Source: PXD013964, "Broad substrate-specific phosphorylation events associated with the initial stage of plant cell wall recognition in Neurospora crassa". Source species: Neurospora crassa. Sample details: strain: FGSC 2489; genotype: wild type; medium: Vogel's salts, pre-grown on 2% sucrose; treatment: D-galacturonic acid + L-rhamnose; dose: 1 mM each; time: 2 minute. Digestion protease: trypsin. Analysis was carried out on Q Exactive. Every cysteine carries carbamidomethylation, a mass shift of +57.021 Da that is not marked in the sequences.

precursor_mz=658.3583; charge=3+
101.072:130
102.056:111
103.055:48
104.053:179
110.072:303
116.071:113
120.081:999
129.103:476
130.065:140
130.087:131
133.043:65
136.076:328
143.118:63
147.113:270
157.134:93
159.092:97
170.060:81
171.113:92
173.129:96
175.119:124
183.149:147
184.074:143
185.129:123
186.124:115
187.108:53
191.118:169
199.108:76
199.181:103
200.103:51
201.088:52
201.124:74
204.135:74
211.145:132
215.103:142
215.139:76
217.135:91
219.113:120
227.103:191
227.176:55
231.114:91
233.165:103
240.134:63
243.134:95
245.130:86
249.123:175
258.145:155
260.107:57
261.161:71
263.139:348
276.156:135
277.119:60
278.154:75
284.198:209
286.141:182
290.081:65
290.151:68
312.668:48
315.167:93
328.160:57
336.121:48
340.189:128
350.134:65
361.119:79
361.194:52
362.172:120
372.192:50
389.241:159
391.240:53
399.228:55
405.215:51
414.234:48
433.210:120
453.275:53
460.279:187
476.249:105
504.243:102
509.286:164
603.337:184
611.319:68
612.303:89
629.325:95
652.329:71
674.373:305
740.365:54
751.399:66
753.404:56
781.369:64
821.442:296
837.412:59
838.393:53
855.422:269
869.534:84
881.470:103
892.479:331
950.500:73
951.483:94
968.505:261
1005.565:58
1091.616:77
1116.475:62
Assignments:
147.113	y1
276.156	y2
389.241	y3
460.279	y4
603.337	y5
674.373	y6
821.442	y7
892.479	y8
1005.565	y9
186.124	b2
414.234	b4
629.325	b6
315.167	b6 2+
855.422	b8
968.505	b9
129.103	y1-H2O
130.087	y1-NH3
258.145	y2-H2O
199.108	b4-NH3 2+
611.319	b6-H2O
612.303	b6-NH3
837.412	b8-H2O
838.393	b8-NH3
950.500	b9-H2O
951.483	b9-NH3
286.141	internal-AE(me)A
290.151	internal-AFA
340.189	internal-PEL
362.172	internal-FAE(me)
433.210	internal-AFAE(me)
453.275	internal-PELI
102.056	immonium E
120.081	immonium F
Call: GKLDNTPELIAFAE(me)ALEK - fairly confident, 90%
Elemental formula: C89H145N21O29 | Theoretical neutral mass: 1972.0517 Da | Order not fixed by the main ion series: G1-K2, L3-D4, N5-T6, P7-E8